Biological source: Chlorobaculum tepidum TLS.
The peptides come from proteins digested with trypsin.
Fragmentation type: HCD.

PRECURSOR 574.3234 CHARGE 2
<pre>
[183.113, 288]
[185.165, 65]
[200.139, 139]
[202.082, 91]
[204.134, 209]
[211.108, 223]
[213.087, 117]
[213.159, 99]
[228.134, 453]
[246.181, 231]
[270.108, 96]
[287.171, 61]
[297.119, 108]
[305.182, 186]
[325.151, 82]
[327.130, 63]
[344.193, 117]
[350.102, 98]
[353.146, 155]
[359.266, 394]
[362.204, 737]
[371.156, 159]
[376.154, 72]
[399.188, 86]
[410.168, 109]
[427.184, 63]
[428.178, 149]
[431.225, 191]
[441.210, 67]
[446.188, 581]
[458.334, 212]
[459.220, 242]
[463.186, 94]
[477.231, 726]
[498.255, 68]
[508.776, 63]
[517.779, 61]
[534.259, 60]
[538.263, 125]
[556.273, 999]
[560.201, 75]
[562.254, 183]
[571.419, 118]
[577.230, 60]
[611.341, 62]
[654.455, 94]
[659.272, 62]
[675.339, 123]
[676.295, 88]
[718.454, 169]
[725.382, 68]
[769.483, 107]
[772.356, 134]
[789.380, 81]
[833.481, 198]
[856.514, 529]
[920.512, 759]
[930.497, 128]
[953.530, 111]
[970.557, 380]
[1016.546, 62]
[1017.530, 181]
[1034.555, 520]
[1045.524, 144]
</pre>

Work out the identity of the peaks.
246.181 = y2, 359.266 = y3, 458.334 = y4, 571.419 = y5, 718.454 = y6, 833.481 = y7, 920.512 = y8, 1034.555 = y9, 517.779 = y9^2+, 228.134 = b2, 577.230 = b5, 789.380 = b7, 654.455 = y6-CH4SO, 769.483 = y7-CH4SO, 856.514 = y8-CH4SO, 970.557 = y9-CH4SO, 1016.546 = y9-H2O, 1017.530 = y9-NH3, 508.776 = y9-H2O^2+, 211.108 = b2-NH3, 560.201 = b5-NH3, 725.382 = b7-CH4SO, 772.356 = b7-NH3, 200.139 = a2, 287.171 = a3, 350.102 = internal SDM[+15.9949], 376.154 = internal DM[+15.9949]L, 463.186 = internal SDM[+15.9949]L

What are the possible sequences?
INSDM[+15.9949]LVLVK (99%)

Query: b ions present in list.
b2, b5 and b7.

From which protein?
Glutathione S-transferase, fosfomycin resistance protein, putative (CT0249, Q8KFS3), residues 44 to 53.

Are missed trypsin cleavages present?
No missed sites.